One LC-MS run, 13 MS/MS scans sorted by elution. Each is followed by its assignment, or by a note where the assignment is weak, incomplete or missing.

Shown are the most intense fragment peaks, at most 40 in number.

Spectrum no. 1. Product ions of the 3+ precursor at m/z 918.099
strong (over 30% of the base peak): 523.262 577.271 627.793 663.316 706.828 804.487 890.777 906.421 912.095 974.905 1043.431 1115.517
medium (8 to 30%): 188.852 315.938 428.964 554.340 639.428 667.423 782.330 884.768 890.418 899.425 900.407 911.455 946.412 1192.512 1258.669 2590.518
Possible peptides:
  RVLGQLHGGPSSC(triox)SATGTNRSDQYGR - 40%
What each peak is:
y4	523.262
b5	554.340
y10(2+)	577.271
y11(2+)	627.793
a6	639.428
y12(2+)	663.316
b6	667.423
y13(2+)	706.828
y14(2+)	782.330
b7	804.487
precursor-18(3+)	912.095
y19(2+)	974.905
y20(2+)	1043.431
b22(2+)	1115.517
y23(2+)	1192.512

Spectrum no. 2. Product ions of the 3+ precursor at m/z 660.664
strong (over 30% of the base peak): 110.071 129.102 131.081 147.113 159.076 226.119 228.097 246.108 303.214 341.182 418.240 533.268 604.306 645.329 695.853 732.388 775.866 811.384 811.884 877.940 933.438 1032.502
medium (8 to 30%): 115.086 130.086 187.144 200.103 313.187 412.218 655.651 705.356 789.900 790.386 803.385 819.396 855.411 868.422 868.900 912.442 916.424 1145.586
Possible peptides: no reliable match

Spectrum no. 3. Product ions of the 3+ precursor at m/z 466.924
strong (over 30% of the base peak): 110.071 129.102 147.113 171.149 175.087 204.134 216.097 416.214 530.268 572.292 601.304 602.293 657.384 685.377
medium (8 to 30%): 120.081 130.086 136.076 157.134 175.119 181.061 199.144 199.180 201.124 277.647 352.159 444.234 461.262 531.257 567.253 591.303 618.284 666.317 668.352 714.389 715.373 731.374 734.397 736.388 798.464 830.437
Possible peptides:
  RWTQLLANSAT(-h2o)R - 55%
  RWTQLLANS(-h2o)ATR - 30%
What each peak is under the best match:
y1	175.119
b4-18(2+)	277.647
b3	444.234
y5	530.268
b4	572.292
y6	601.304
a5	657.384
b5-17	668.352
b5	685.377
y7	714.389
b6	798.464

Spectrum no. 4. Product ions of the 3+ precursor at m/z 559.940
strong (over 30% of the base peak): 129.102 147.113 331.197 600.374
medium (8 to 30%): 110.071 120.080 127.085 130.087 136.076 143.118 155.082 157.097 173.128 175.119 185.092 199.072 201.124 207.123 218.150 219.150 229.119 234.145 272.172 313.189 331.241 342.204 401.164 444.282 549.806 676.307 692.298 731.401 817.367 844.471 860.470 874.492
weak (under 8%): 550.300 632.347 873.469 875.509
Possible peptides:
  VTLDGDSEEMGVIPSK as its M+1 isotope - 99%
Molecular formula: C70H117N17O28S; Theoretical neutral mass: 1675.7975 Da
What each peak is:
y1-18	129.102
y1-17	130.087
y1	147.113
y3-18(2+)	157.097
a2	173.128
int. PS	185.092
b2	201.124
int. LD	229.119
y2	234.145
y3-18	313.189
y3	331.197
int. LDGD	401.164
y4	444.282
y6	600.374
y7	731.401
b8	817.367

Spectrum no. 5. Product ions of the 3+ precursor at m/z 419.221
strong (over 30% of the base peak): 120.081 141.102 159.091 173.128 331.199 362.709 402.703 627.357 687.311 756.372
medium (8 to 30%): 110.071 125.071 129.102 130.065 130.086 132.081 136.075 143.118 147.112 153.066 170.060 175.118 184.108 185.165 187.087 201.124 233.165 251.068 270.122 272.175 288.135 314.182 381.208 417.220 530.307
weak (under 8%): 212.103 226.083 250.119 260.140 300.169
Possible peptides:
  LWTVPT(-h2o)NMPSK - 35%
What each peak is:
y1-18	129.102
y1-17	130.086
y1	147.112
W immonium	159.091
a2	272.175
b2	300.169
y3	331.199
y7	756.372

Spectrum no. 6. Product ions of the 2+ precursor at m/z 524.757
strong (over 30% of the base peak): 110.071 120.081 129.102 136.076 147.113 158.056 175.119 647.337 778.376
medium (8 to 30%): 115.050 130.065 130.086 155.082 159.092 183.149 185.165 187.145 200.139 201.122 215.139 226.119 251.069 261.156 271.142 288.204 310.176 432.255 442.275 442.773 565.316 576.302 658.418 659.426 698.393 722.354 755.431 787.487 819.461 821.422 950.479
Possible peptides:
  (carb)-NIMALSDGGK - 90%
Molecular formula: C42H73N13O16S; Theoretical neutral mass: 1047.5019 Da
What each peak is:
y1-18	129.102
y1-17	130.086
y1	147.113
b1	158.056
y3	261.156
b2	271.142
y6	576.302
y7	647.337
y8	778.376

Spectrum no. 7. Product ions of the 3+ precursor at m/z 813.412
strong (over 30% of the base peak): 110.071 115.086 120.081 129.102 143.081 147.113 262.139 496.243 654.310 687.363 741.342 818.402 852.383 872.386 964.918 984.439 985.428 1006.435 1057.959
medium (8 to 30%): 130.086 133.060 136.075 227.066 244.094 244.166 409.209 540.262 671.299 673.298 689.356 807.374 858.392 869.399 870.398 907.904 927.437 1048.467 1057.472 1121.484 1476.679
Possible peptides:
  NTAGRVVFKTLEDPWTGSESDK as its M+1 isotope - 55%
  AEGQWTLEIQDLPSQVRNPEK - 10%
What each peak is under the best match:
F immonium	120.081
y1-18	129.102
y1-17	130.086
y1	147.113
y2	262.139
y12-18(2+)	673.298
y15(2+)	870.398
y9	1006.435
y10	1121.484

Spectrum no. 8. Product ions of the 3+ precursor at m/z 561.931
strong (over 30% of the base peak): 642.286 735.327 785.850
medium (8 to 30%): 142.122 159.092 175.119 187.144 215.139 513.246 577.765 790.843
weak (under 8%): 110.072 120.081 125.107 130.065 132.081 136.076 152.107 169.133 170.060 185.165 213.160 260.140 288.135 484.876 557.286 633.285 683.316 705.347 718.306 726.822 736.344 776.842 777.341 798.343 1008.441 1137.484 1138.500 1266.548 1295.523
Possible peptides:
  LTWEEARDYCLER - 99%
Molecular formula: C73H110N20O24S; Theoretical neutral mass: 1682.7723 Da
What each peak is:
Y immonium	136.076
W immonium	159.092
y1	175.119
a2	187.144
b2	215.139
int. TW-28	260.140
int. TW	288.135
y8(2+)	513.246
y9(2+)	577.765
y10-18(2+)	633.285
y10(2+)	642.286
y5	683.316
y11(2+)	735.327
y12-18(2+)	776.842
y12-17(2+)	777.341
y12(2+)	785.850
y6	798.343
y10-17	1266.548

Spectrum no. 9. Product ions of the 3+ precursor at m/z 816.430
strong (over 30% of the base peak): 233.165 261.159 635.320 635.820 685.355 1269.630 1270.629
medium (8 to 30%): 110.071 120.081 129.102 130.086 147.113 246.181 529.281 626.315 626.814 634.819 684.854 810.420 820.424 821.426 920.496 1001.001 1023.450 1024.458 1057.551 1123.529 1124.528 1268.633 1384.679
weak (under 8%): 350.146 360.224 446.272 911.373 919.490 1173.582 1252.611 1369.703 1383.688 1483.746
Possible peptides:
  RWQAFQAVVSEQREAVDSALR as its M+1 isotope - 55%
  IMESFKNMVPQQALVIREGEK - 5%
What each peak is under the best match:
F immonium	120.081
y4	446.272
precursor-17(3+)	810.420
b17(2+)	1001.001

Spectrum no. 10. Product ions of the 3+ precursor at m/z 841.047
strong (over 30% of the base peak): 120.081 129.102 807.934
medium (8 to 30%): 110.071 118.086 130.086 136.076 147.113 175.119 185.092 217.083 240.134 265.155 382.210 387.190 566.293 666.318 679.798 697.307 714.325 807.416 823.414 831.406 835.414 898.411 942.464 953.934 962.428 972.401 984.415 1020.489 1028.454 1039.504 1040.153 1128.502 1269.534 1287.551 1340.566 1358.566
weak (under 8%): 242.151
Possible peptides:
  EKEPAEGNESSEAPSPVNAMNSFV as its M+1 isotope - 90%
Molecular formula: C105H162N28O42S; Theoretical neutral mass: 2519.1122 Da
What each peak is:
y1	118.086
F immonium	120.081
b3-18(2+)	185.092
int. ES	217.083
b2-18	240.134
y2	265.155
int. PVNA	382.210
b3	387.190
int. PSPVNA	566.293
b6-18	666.318
b13(2+)	679.798
b19-17(2+)	953.934
b19(2+)	962.428
b9	984.415
b22(2+)	1128.502
b12-18	1269.534
b12	1287.551
b13-18	1340.566
b13	1358.566

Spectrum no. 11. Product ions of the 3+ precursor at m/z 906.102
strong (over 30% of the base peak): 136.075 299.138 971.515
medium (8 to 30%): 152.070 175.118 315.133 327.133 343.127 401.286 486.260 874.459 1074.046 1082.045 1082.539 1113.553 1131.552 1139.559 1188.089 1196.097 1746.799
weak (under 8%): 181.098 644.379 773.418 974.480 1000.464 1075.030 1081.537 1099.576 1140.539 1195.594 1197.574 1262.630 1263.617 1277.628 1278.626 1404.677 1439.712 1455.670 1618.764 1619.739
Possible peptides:
  YYLDSLDR(cit)IGAADYQPTEQDILR - 20%
  YYLDSLDRIGAADYQ(deam)PTEQDILR - 15%
What each peak is under the best match:
Y immonium	136.075
y1	175.118
a2	299.138
b2	327.133
y3	401.286
y8(2+)	486.260
y5	644.379
y6	773.418
y7	874.459
y8	971.515
y19(2+)	1081.537
y19(2+) iso1	1082.045
y9-17	1082.539
y9	1099.576
y21(2+)	1195.594
y21(2+) iso1	1196.097
b10	1197.574
y10	1262.630

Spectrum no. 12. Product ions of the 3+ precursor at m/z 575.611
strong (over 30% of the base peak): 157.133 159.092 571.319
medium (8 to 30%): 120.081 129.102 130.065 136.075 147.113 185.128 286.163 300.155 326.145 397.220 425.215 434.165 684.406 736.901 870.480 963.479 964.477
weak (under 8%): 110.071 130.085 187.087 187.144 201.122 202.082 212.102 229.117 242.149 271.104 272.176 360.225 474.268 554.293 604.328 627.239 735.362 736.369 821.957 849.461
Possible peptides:
  NSS(fo)YFVEWIPNNVK - 40%
What each peak is:
F immonium	120.081
y1-18	129.102
y1-17	130.085
Y immonium	136.075
y1	147.113
W immonium	159.092
int. VE-28	201.122
b2	202.082
int. PN	212.102
int. VE	229.117
y5(2+)	286.163
int. PNN	326.145
y3	360.225
int. WIP	397.220
int. PNNV	425.215
y4	474.268
y5-17	554.293
y5	571.319
b5	627.239
y6	684.406
y7	870.480

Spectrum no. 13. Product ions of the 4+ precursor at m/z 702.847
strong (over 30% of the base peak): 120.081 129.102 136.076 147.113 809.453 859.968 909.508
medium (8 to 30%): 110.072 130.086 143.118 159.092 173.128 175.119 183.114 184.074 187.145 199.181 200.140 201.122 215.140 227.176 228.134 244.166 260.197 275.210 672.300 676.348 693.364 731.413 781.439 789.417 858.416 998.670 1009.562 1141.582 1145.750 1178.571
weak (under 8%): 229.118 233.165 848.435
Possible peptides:
  AEVNRIESLEFLDEMELLEQLMR as its M+1 isotope - 40%
  AEVN(deam)RIESLEFLDEMELLEQLMR - 20%
  DSSNSSSRSHTSALSNREMSVLLTNK - 10%
What each peak is under the best match:
F immonium	120.081
y1	175.119
y5	676.348
y6	789.417
b10	1141.582

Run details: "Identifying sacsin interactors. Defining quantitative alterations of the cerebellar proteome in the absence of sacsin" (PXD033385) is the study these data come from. Species in the dataset: Homo sapiens and Mus musculus. Conditions of this sample: strain: C57BL/6; material: cerebellum; genotype: wild type; extract: whole tissue lysate (8 M urea); method: Orbitrap Exploris 480. Protein digestion was performed with trypsin. Precursors were fragmented using HCD.